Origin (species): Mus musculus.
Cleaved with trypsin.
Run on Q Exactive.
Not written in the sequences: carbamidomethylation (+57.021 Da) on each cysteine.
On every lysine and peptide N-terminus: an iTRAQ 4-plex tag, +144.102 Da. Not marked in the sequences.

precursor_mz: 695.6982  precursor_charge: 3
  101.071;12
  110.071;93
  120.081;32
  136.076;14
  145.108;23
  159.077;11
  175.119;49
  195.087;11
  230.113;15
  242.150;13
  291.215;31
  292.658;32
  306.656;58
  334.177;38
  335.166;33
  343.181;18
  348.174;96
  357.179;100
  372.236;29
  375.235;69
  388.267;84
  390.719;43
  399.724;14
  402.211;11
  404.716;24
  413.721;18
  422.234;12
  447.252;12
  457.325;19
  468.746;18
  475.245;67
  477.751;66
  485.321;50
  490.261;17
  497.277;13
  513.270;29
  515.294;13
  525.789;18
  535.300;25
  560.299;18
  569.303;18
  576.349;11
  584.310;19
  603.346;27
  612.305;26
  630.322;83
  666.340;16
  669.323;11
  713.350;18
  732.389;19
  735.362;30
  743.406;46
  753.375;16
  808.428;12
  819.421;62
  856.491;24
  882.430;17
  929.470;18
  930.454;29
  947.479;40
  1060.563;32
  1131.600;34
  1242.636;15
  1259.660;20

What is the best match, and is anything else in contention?
MAQHTIQALQSELDSLR
Reliability: firm, 99%

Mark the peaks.
101.071 [imm(Q)], 110.071 [imm(H)], 145.108 [cleaved tag], 175.119 [y1], 242.150 [internal IQ], 306.656 [b4(2+)], 348.174 [b5-H2O(2+)], 357.179 [b5(2+)], 375.235 [y3], 404.716 [b6-H2O(2+)], 413.721 [b6(2+)], 447.252 [a3], 468.746 [b7-H2O(2+)], 475.245 [b3], 477.751 [b7(2+)], 490.261 [y4], 513.270 [b8(2+)], 584.310 [a4], 603.346 [y5], 612.305 [b4], 713.350 [b5], 732.389 [y6], 808.428 [b6-H2O], 819.421 [y7], 929.470 [y8-H2O], 930.454 [y8-NH3], 947.479 [y8], 1060.563 [y9], 1131.600 [y10], 1242.636 [y11-NH3], 1259.660 [y11]

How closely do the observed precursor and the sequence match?
Calculation gives m/z 695.7008, hence an error of -3.8 ppm.

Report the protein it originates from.
Protein CASP (Cux1, P70403), residues 525 to 541.